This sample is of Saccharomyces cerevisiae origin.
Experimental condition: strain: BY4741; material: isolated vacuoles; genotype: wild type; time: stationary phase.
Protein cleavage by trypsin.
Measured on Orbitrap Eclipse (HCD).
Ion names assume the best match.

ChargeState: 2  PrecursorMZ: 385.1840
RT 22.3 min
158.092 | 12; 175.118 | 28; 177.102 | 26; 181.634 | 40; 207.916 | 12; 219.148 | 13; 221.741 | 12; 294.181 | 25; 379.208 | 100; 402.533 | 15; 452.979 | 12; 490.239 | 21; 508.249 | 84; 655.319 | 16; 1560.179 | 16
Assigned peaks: 158.092 = y_1-NH3+, 175.118 = y_1+, 379.208 = y_3+, 490.239 = y_4-H2O+, 508.249 = y_4+, 655.319 = y_5+
Candidate peptides:
1) GGFEGFR [0.99]
PTMs: none
Elemental formula: C35H48N10O10
Calculated monoisotopic mass: 768.3555 Da
Share of listed intensity explained: 61%
Cleavages seen: 4 of 6
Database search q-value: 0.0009
Protein match: ATP-dependent 6-phosphofructokinase subunit alpha (PFK1, P16861)
Precursor neutral mass: 768.353 Da
Peptide ends: one end was not made by the enzyme
Order not shown by the fragments: G5-F6